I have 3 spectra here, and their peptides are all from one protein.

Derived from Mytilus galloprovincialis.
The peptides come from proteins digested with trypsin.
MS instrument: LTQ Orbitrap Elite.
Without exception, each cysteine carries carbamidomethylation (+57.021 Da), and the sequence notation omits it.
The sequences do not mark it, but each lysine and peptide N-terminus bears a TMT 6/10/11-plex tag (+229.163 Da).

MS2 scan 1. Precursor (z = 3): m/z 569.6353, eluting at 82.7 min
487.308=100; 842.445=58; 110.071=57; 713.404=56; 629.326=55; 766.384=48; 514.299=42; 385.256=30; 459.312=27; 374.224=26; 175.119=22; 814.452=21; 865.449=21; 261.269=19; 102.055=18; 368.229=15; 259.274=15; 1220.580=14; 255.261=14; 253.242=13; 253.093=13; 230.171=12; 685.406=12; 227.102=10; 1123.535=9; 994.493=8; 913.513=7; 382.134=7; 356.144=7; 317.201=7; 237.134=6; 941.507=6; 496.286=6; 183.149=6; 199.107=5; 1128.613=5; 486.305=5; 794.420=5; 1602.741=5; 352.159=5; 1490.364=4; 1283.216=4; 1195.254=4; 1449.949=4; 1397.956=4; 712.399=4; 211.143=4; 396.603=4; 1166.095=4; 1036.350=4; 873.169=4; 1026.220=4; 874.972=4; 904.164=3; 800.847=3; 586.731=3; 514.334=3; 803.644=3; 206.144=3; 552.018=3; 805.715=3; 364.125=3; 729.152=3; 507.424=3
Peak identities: 175.119 [y1 +R], 385.256 [y3 +PI], 514.299 [y4 +E], 629.326 [y5 +D], 766.384 [y6 +H], 865.449 [y7 +V], 994.493 [y8 +E], 1123.535 [y9 +E], 1220.580 [y10 +P], 317.201 [b1 +S], 374.224 [b2 +G], 487.308 [b3 +L], 713.404 [b5 +PE], 842.445 [b6 +E], 941.507 [b7 +V], 368.229 [y3-NH3], 496.286 [y4-H2O], 459.312 [a3], 685.406 [a5], 814.452 [a6], 913.513 [a7], 183.149 [internal-LP-CO], 199.107 [internal-PE-CO], 211.143 [internal-LP], 227.102 [internal-PE], 237.134 [internal-VH], 253.093 [internal-HD], 352.159 [internal-VHD], 356.144 [internal-PEE], 364.125 [internal-HDE-H2O], 382.134 [internal-HDE], 102.055 [imm. E], 110.071 [imm. H], 230.171 [whole tag]
Sequence: SGLPEEVHDEPIR [secure]

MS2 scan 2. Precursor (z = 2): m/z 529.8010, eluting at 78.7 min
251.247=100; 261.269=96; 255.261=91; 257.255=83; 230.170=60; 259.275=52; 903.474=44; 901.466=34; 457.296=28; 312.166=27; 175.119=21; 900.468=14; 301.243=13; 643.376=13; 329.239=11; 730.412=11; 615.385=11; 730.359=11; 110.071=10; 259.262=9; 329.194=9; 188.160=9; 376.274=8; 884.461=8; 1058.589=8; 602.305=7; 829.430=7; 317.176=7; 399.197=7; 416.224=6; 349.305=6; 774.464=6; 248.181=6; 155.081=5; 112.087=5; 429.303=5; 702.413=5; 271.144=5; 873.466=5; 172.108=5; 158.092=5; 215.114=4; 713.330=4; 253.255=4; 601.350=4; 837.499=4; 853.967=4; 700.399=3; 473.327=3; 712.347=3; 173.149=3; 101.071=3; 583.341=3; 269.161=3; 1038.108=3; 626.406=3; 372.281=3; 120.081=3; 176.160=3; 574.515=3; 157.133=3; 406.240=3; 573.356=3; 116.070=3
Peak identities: 175.119 [y1 +R], 329.194 [y3 +PG], 416.224 [y4 +S], 602.305 [y5 +W], 730.359 [y6 +Q], 329.239 [b1 +V], 457.296 [b2 +Q], 643.376 [b3 +W], 730.412 [b4 +S], 158.092 [y1-NH3], 215.114 [y2-NH3], 312.166 [y3-NH3], 399.197 [y4-NH3], 712.347 [y6-H2O], 713.330 [y6-NH3], 301.243 [a1], 429.303 [a2], 615.385 [a3], 702.413 [a4], 1058.589 [precursor], 101.071 [imm. Q], 112.087 [imm. R-NH3], 230.170 [whole tag]
Sequence: VQWSPGR [secure]

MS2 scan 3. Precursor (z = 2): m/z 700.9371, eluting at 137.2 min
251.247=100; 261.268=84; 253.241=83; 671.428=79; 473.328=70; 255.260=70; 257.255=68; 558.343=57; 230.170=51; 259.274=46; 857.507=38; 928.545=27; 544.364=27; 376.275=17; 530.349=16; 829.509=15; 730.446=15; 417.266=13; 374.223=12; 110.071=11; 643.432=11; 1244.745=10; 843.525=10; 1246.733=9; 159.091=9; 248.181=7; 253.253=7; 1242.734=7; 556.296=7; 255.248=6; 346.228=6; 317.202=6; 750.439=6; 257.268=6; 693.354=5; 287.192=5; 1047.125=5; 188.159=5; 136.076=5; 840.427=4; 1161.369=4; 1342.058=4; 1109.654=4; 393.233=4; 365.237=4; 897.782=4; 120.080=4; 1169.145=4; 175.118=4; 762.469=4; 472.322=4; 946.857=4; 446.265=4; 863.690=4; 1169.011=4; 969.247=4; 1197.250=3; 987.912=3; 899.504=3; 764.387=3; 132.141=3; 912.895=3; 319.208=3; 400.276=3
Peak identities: 376.275 [y1 +K], 473.328 [y2 +P], 544.364 [y3 +A], 730.446 [y4 +W], 843.525 [y5 +L], 287.192 [b1 +G], 374.223 [b2 +S], 558.343 [b4 +AL], 671.428 [b5 +L], 857.507 [b6 +W], 928.545 [b7 +A], 346.228 [a2], 417.266 [a3], 530.349 [a4], 643.432 [a5], 829.509 [a6], 159.091 [imm. W], 230.170 [whole tag]
Sequence: GSALLWAPK [secure]

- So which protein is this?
  Cilia- and flagella-associated protein 44 (MGAL_10B009366, A0A8B6HGZ8).